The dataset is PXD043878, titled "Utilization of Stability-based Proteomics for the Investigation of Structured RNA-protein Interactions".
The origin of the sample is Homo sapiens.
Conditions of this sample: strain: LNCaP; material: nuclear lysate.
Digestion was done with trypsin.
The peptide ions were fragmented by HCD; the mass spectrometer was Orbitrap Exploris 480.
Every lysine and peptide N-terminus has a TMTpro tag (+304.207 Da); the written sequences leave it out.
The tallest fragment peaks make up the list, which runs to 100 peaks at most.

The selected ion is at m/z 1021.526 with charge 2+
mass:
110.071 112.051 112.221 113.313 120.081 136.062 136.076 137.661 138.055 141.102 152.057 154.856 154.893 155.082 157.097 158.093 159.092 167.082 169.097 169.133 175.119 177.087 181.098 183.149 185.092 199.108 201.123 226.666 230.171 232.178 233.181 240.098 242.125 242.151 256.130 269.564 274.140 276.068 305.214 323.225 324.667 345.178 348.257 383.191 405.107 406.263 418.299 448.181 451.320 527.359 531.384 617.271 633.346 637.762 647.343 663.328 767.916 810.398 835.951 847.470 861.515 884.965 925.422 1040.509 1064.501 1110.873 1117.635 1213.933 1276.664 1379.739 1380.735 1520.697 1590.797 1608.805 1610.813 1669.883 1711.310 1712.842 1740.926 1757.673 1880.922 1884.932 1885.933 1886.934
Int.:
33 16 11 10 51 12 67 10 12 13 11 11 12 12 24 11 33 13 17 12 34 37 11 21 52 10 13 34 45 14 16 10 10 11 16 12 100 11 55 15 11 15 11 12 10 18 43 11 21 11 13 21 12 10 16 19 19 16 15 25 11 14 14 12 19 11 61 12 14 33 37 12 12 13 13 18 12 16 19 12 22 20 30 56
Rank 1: ENDFDRLVLQYAPSA, 99%
Modifications: only the fixed ones | Chemical formula: C85[13C]7H141N21[15N]2O29 | Calculated mass: 2041.0441 Da | Share of listed intensity explained: 36% | Precursor neutral mass: 2041.037 Da | Residues the ladder does not order: N2-D3, R6-V8, L9-Q10, S14-A15
Peak assignments:
mz,ion
177.087,y(2)
274.140,y(3)
345.178,y(4)
1117.635,y(10)
1379.739,y(12)
1608.805,y(14)
663.328,b(3)
810.398,b(4)
925.422,b(5)
647.343,b(8)++
767.916,b(10)++
884.965,b(12)++
256.130,y(3)-H2O
1590.797,y(14)-H2O
1064.501,b(6)-NH3
406.263,a(1)
120.081,immonium F
136.076,immonium Y
305.214,whole tag
1380.735,y(12) isotope